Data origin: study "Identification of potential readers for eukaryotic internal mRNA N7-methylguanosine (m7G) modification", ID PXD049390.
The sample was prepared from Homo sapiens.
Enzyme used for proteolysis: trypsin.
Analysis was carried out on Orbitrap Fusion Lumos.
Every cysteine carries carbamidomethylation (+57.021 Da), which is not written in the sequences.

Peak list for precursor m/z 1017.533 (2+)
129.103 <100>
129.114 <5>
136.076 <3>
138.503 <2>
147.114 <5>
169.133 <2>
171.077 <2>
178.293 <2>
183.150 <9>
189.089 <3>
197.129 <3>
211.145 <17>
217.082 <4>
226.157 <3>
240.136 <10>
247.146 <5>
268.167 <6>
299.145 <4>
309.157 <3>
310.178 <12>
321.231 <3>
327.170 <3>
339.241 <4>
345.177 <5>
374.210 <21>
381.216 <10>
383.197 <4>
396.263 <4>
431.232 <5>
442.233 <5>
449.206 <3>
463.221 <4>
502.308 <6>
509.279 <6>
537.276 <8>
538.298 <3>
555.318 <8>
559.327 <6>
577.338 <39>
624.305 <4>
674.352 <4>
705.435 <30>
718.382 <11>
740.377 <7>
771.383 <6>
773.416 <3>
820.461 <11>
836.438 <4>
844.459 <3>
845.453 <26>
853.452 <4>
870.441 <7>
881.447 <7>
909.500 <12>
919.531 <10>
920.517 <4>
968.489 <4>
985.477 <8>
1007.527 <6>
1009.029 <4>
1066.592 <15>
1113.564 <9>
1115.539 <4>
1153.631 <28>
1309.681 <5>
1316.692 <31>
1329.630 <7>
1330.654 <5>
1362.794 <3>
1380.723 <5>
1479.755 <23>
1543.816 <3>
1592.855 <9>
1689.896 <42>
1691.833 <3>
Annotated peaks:
- y1 +K, 147.114
- y2 +Y, 310.178
- y3 +A, 381.216
- y5 +PV, 577.338
- y6 +K, 705.435
- y7 +D, 820.461
- y8 +V, 919.531
- y9 +F, 1066.592
- y10 +S, 1153.631
- y11 +Y, 1316.692
- y12 +Y, 1479.755
- y12^2, 740.377
- y13 +L, 1592.855
- y14 +P, 1689.896
- y14^2, 845.453
- y15^2 +K, 909.500
- b2 +SE, 217.082
- b3 +K, 345.177
- b4 +P, 442.233
- b5 +L, 555.318
- b6 +Y, 718.382
- b7 +Y, 881.447
- b8 +S, 968.489
- b9 +F, 1115.539
- b11 +VD, 1329.630
- y1-H2O, 129.103
- y14-H2O^2, 836.438
- b3-H2O, 327.170
- b5-NH3, 538.298
- a2, 189.089
- a7, 853.452
- p-NH3^2, 1009.029
- internal PV-CO, 169.133
- internal PL-CO, 183.150
- internal PV, 197.129
- internal PL, 211.145
- internal KP, 226.157
- internal FV, 247.146
- internal PVA, 268.167
- internal KPL, 339.241
- internal PLY, 374.210
- internal KPVA, 396.263
- internal PVAY, 431.232
- internal SFVD, 449.206
- internal KPLY, 502.308
- internal PLYY, 537.276
- internal PLYYS, 624.305
- Imm-Y, 136.076
Peptide call: SEKPLYYSFVDKPVAYK
Probability: 99%
Mods: none
Theoretical neutral mass: 2033.0510 Da
Share of listed intensity explained: 83%
Residues whose order the peaks leave open: S1-E2, P13-V14